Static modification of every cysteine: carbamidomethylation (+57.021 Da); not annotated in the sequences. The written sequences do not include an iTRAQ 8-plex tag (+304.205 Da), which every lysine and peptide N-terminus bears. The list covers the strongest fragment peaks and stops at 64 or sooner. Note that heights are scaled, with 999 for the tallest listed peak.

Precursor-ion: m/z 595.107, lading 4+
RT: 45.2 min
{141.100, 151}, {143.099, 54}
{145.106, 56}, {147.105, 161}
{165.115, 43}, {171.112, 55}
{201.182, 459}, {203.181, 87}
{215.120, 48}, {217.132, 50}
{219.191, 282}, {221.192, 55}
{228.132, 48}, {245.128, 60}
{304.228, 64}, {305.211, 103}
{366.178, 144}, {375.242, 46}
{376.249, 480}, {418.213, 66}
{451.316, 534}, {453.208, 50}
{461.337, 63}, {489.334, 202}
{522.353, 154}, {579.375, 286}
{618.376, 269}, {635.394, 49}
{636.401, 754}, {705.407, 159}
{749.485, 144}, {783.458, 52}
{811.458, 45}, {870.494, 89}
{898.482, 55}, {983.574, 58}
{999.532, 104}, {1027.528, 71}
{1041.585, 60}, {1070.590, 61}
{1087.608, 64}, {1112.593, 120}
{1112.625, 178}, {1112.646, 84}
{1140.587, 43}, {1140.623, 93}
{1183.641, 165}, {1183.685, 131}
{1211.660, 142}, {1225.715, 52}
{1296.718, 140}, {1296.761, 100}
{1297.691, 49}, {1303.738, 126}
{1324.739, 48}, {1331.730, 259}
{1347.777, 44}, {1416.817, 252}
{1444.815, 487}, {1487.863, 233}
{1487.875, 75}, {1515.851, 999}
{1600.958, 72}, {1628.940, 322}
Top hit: ALESPERPFLAILGGAK
Conf.: 99%
Elemental formula: C95[13C]14H181N27[15N]2O29
Intensity explained: 59%
Source protein: Phosphoglycerate kinase 1 (Pgk1, P09411)
Position in protein: 200-216
Order not fixed by the main ion series: P5-R7, P8-F9
Fragment assignments: 1515.851 = b11, 636.401 = y4, 451.316 = y1, 1444.815 = b10, 376.249 = b1, 1628.940 = b12, 579.375 = y3, 618.376 = b3, 1331.730 = b9, 1416.817 = a10, 489.334 = b2, 705.407 = b4, 522.353 = y2, 749.485 = y5, 1303.738 = a9, 305.211 = cleaved tag, 1087.608 = b7, 461.337 = a2, 1070.590 = b7-17, 245.128 = int PF, 171.112 = int LG, 217.132 = int PF-28, 228.132 = int LGG, 375.242 = y5^2

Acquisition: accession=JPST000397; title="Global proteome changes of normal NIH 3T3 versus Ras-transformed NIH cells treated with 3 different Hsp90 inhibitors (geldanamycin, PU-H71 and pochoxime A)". This one is from Mus musculus. Sample details: material: cultured fibroblast cells; time: 24 h treatment; medium: DMEM with 10% fetal bovine serum; mixed in run: normal NIH-3T3 and Ras-transformed NIH-3T3 cells treated with vehicle (DMSO), geldanamycin, PU-H71 or pochoxime A. Cleaved with trypsin. Spectrometer: TripleTOF 5600.